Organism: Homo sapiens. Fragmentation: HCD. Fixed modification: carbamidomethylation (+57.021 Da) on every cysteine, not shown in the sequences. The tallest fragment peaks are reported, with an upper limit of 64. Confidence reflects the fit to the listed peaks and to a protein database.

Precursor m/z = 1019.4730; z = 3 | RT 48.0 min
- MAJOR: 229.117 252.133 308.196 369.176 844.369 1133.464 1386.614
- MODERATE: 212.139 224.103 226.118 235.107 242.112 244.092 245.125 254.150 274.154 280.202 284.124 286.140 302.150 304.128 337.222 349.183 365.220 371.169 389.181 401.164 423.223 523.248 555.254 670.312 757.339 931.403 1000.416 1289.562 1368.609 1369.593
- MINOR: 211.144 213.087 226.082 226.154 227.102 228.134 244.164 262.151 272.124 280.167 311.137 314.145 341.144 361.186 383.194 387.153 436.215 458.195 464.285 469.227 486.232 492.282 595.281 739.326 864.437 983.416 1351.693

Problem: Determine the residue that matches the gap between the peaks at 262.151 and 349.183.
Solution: Peak-to-peak difference 87.032; matches serine (S), residue mass 87.032.

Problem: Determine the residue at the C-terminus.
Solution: Arginine, symbol R.

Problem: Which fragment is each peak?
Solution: 262.151: y2 | 349.183: y3 | 436.215: y4 | 523.248: y5 | 670.312: y6 | 757.339: y7 | 844.369: y8 | 931.403: y9 | 1133.464: y11 | 1289.562: y13 | 1386.614: y14 | 229.117: b2 | 286.140: b3 | 401.164: b4 | 864.437: b9 | 245.125: y2-NH3 | 739.326: y7-H2O | 1000.416: y10-H2O | 1368.609: y14-H2O | 1369.593: y14-NH3 | 211.144: PI internal | 224.103: SPG-H2O internal | 235.107: FS internal | 242.112: SPG internal | 252.133: GPP internal | 254.150: VGP internal | 272.124: GDV internal | 302.150: PGF internal | 308.196: PPI internal | 369.176: DVGP internal | 389.181: SPGF internal | 486.232: PSPGF internal | 492.282: PPIPS internal

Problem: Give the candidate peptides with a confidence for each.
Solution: DLGDVGPPIPSPGFSSFPGVDSSSSFSSSSR [confident]